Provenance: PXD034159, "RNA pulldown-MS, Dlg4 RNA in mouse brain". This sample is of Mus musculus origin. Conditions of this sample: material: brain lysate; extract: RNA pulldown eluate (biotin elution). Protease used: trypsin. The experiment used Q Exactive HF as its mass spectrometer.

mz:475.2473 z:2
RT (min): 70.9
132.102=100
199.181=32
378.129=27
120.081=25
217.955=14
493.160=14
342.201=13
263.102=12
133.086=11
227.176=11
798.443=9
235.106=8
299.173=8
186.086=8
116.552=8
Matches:
* LLDFDDVL	probable, 90%
Formula: C44H68N8O15
Precursor mass error: -0.4 ppm
Intensity explained: 81%
Bond coverage: 3 of 7
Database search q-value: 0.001
Taxon: Mus musculus
Observed mass: 948.480 Da
Order taken from the database: F4-V7
Annotated peaks: 132.102 y1; 227.176 b2; 342.201 b3; 199.181 a2; 235.106 internal-DF-CO; 263.102 internal-DF; 378.129 internal-DFD; 493.160 internal-DFDD; 120.081 immonium F